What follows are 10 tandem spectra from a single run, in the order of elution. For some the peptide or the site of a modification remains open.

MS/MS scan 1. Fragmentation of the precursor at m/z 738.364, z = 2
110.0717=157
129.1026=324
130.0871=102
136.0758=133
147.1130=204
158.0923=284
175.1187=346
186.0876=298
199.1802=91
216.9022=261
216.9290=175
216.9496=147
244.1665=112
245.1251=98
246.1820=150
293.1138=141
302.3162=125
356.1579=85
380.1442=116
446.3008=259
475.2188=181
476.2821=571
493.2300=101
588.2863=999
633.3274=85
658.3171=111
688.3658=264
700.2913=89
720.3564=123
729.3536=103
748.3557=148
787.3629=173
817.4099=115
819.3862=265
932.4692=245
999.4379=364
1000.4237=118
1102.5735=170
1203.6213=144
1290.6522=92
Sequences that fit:
1) LADSRDEPDTLSR isolated at M+1, good
Chemical formula: C59H99N19O25 | Calculated monoisotopic mass: 1473.7059 Da | Explained intensity: 42% | Backbone bonds with an ion: 5 of 12 | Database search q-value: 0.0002 | Protein match: Synaptobrevin-like protein (QR46_1715, A0A132NW11) | Neutral mass: 1474.713 Da (M+1 peak)
Peak identities:
175.12,y1
476.28,y4
688.37,y6
817.41,y7
588.29,y10++
658.32,b6
787.36,b7
999.44,b9
158.09,y1-NH3
245.13,y2-NH3
729.35,p-NH3++

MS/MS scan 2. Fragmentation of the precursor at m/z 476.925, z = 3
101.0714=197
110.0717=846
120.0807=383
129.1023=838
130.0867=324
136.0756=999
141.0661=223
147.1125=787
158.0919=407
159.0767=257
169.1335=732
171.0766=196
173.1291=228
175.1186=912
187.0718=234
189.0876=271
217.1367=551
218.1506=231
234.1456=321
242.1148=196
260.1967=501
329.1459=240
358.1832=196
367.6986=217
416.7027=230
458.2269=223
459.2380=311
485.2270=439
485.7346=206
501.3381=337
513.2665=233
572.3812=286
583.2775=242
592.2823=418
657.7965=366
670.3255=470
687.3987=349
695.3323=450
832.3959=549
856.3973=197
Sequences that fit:
1) SNRPASGADAAAVIK isolated at M+1, firm
Chemical formula: C59H102N20O21 | Calculated monoisotopic mass: 1426.7528 Da | Explained intensity: 29% | Backbone bonds with an ion: 7 of 14 | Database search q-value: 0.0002 | Neutral mass: 1427.753 Da (M+1 peak)
Peak identities:
147.11,y1
260.20,y2
501.34,y5
572.38,y6
687.40,y7
358.18,b3
670.33,b7
856.40,b9
129.10,y1-H2O
130.09,y1-NH3
329.15,int. ADAA

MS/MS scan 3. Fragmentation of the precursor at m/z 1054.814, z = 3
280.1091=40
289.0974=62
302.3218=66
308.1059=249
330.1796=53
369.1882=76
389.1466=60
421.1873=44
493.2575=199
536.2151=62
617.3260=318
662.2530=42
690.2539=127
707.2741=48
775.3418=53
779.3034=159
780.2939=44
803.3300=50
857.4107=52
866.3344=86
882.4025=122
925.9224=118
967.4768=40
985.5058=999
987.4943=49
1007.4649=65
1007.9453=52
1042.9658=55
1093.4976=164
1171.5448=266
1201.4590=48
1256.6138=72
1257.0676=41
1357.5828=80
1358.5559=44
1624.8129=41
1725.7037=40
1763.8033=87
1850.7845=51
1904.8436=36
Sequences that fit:
1) FC[Carbamidomethyl]LDNGIGVTAYSPMGGSYADPRDPSGTQK isolated at M+1, good
2) FC[Carbamidomethyl]LDN[Deamidated]GIGVTAYSPMGGSYADPRDPSGTQK, speculative
Deamidation and a 13C precursor both add about 1 Da.
Chemical formula: C135H205N37O47S2 | Calculated monoisotopic mass: 3160.4230 Da | Explained intensity: 75% | Backbone bonds with an ion: 13 of 29 | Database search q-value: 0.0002 | Neutral mass: 3161.420 Da (M+1 peak)
Peak identities (top candidate):
617.33,y6
985.51,y9
493.26,y9++
1763.80,y17
882.40,y17++
925.92,y18++
1007.46,y19++
1042.97,y20++
1093.50,y21++
1171.54,y23++
1256.61,y25++
308.11,b2
421.19,b3
536.22,b4
707.27,b6
967.48,y9-H2O
690.25,b6-NH3
803.33,b7-NH3
280.11,a2
369.19,int. DPR
389.15,int. C[Carbamidomethyl]LD

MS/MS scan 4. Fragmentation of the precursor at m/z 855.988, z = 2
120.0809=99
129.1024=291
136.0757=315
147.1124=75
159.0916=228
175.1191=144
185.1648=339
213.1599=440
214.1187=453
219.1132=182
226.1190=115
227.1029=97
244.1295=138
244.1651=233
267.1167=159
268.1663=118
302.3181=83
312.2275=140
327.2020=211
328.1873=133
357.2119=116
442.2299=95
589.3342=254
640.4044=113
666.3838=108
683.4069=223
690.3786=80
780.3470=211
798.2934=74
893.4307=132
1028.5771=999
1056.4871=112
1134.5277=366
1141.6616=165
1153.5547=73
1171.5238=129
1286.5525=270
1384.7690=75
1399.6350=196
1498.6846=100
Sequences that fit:
1) [Carbamyl]-AVLDKIPQLTPFTPK, good
Chemical formula: C80H131N19O22 | Calculated monoisotopic mass: 1709.9716 Da | Explained intensity: 59% | Backbone bonds with an ion: 9 of 14 | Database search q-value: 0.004 | Neutral mass: 1709.961 Da
Peak identities:
147.11,y1
244.17,y2
589.33,y5
690.38,y6
1028.58,y9
1141.66,y10
1384.77,y12
214.12,b2
327.20,b3
442.23,b4
683.41,b6
129.10,y1-H2O
328.19,y3-NH3
666.38,b6-NH3
185.16,int. VL-CO
213.16,int. VL
226.12,int. PQ
244.13,int. DK
357.21,int. LDK
120.08,Imm-F

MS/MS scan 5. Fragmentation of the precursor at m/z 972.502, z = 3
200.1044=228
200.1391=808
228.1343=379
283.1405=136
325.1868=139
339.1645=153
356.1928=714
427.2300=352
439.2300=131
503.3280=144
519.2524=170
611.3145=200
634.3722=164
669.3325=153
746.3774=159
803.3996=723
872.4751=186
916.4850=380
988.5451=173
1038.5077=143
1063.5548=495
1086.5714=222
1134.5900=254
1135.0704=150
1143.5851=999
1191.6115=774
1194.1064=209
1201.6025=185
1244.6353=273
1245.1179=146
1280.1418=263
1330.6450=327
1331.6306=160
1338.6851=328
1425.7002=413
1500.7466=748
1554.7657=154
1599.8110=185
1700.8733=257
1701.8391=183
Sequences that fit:
1) NLQATTPLNNFTVGIEDDVTHMSLKR isolated at M+1, firm
Chemical formula: C125H204N36O42S | Calculated monoisotopic mass: 2913.4655 Da | Explained intensity: 67% | Backbone bonds with an ion: 15 of 25 | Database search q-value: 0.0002 | Neutral mass: 2914.484 Da (M+1 peak)
Peak identities:
503.33,y4
634.37,y5
872.48,y7
1086.57,y9
1201.60,y10
1330.65,y11
1500.75,y13
1599.81,y14
1700.87,y15
1038.51,y18++
1143.59,y20++
1194.11,y21++
1244.64,y22++
1280.14,y23++
228.13,b2
356.19,b3
427.23,b4
1425.70,y12-H2O
1134.59,y20-H2O++
1135.07,y20-NH3++
339.16,b3-NH3
611.31,b6-H2O
200.14,a2
200.10,int. QA
325.19,int. PLN
439.23,int. PLNN

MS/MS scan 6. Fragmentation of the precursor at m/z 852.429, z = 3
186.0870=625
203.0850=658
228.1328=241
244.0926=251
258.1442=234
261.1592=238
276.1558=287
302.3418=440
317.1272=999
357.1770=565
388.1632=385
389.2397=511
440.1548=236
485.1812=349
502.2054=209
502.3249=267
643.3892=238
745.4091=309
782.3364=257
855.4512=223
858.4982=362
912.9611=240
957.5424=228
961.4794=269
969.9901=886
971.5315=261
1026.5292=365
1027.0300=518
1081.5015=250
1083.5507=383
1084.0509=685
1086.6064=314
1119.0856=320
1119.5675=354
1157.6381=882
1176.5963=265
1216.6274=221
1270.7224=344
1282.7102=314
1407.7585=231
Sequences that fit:
1) MANANINDSNTHIAEVINEILEK isolated at M+2, firm
Chemical formula: C107H177N31O39S | Calculated monoisotopic mass: 2552.2541 Da | Explained intensity: 80% | Backbone bonds with an ion: 17 of 22 | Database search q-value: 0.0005 | Neutral mass: 2554.265 Da (M+2 peak)
Peak identities:
276.16,y2
389.24,y3
502.32,y4
745.41,y6
858.50,y7
957.54,y8
1086.61,y9
1157.64,y10
1270.72,y11
1407.76,y12
855.45,y15++
912.96,y16++
969.99,y17++
1026.53,y18++
1083.55,y19++
1119.09,y20++
203.09,b2
317.13,b3
388.16,b4
502.21,b5
258.14,y2-H2O
961.48,y17-NH3++
485.18,b5-NH3
186.09,int. AN
228.13,int. NI
244.09,int. NE
357.18,int. INE
1027.03,y18++ isotope
1084.05,y19++ isotope

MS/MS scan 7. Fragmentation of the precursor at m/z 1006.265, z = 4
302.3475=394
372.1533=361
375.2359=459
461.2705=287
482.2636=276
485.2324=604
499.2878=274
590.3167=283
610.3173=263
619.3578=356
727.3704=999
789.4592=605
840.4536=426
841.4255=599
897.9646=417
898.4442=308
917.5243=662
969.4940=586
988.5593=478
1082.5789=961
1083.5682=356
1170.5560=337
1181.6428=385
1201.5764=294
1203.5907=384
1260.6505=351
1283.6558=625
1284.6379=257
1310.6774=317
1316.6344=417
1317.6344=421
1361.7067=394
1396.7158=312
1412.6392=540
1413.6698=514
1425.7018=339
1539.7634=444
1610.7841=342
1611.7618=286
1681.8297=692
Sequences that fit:
1) LQNEIEEKDALLAQFNEQLIAANDEVLEIHESQVK isolated at M+1, fair
2) LQNEIEEKDALLAQFN[Deamidated]EQLIAANDEVLEIHESQVK, speculative
Deamidation and a 13C precursor both add about 1 Da.
Neutral mass: 4021.031 Da (M+1 peak)
Peak identities (top candidate):
461.27,y4
590.32,y5
840.45,y7
969.49,y8
1082.58,y9
1181.64,y10
1310.68,y11
1425.70,y12
1539.76,y13
1610.78,y14
1681.83,y15
841.43,y15++
897.96,y16++
1260.65,y33+++
485.23,b4
727.37,b6
1170.56,b10
1283.66,b11
1396.72,b12

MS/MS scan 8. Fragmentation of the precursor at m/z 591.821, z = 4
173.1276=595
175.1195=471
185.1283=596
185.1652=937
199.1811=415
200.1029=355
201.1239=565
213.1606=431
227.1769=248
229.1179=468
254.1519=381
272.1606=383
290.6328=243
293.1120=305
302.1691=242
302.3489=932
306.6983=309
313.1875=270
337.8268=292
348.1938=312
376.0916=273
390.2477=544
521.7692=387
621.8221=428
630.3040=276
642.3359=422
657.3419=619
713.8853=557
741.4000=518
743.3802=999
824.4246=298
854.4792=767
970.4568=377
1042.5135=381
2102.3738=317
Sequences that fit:
1) LAYESLFILASLADLTHDSRK isolated at M+1, firm
Chemical formula: C107H171N27O33 | Calculated monoisotopic mass: 2362.2533 Da | Explained intensity: 40% | Backbone bonds with an ion: 10 of 20 | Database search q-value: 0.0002 | Protein match: Catenin family protein (QR46_3222, A0A132NRU7) | Neutral mass: 2363.255 Da (M+1 peak)
Peak identities:
390.25,y3
642.34,y5
743.38,y6
1042.51,y9
521.77,y9++
621.82,y11++
657.34,y12++
713.89,y13++
185.13,b2
348.19,b3
824.42,b7
254.15,int. LAS-H2O
272.16,int. LAS

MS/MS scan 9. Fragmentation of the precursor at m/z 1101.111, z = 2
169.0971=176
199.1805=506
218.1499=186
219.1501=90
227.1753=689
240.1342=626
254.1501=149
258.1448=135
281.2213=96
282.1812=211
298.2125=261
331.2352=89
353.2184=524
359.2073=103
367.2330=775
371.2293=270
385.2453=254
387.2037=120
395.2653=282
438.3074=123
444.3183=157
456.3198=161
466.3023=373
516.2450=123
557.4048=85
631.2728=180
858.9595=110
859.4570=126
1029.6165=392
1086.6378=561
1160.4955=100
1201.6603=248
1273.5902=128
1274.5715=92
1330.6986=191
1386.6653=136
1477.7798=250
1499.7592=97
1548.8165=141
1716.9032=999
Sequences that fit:
1) LIASVPAAFEDGPPMFILIAK isolated at M+1, firm
Chemical formula: C105H166N22O27S | Calculated monoisotopic mass: 2199.2013 Da | Explained intensity: 78% | Backbone bonds with an ion: 14 of 20 | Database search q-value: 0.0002 | Neutral mass: 2200.207 Da (M+1 peak)
Peak identities:
218.15,y2
331.24,y3
444.32,y4
557.40,y5
1029.62,y9
1086.64,y10
1201.66,y11
1330.70,y12
1477.78,y13
1548.82,y14
1716.90,y16
858.96,y16++
227.18,b2
298.21,b3
385.25,b4
367.23,b4-H2O
466.30,b5-H2O
199.18,a2
169.10,int. PA
240.13,int. PAA
258.14,int. ASV
371.23,int. IASV
387.20,int. PAAF
516.25,int. PAAFE
631.27,int. PAAFED
859.46,y16++ isotope

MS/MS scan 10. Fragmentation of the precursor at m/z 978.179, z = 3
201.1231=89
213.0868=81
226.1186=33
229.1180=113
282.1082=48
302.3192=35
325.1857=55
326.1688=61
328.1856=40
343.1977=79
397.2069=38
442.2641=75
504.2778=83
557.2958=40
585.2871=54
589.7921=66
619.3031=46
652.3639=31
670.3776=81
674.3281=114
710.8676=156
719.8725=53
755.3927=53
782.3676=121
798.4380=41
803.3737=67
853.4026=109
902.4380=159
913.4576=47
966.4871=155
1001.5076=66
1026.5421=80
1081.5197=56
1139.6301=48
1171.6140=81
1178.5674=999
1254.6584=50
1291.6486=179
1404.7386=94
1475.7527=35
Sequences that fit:
1) VGSVVDIQDILDTTAILPDLAYDEISR isolated at M+1, firm
Chemical formula: C129H211N31O46 | Calculated monoisotopic mass: 2930.5124 Da | Explained intensity: 76% | Backbone bonds with an ion: 18 of 26 | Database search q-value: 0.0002 | Neutral mass: 2931.515 Da (M+1 peak)
Peak identities:
504.28,y4
619.30,y5
782.37,y6
853.40,y7
966.49,y8
1081.52,y9
1178.57,y10
589.79,y10++
1291.65,y11
1404.74,y12
343.20,b4
442.26,b5
557.30,b6
670.38,b7
798.44,b8
913.46,b9
1026.54,b10
1139.63,b11
1254.66,b12
226.12,b3-H2O
325.19,b4-H2O
652.36,b7-H2O
201.12,int. IS
213.09,int. PD
229.12,int. DI
326.17,int. LPD
328.19,int. VDI
397.21,int. PDLA

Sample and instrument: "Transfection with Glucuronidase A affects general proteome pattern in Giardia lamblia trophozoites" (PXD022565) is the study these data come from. Organism(s): Giardia duodenalis assemblage B. Recorded for this sample: strain: WBC6; material: trophozoites; genotype: wild type (untransfected); medium: modified TYI-S-33. Digestion: trypsin. These are HCD spectra acquired on Q Exactive HF.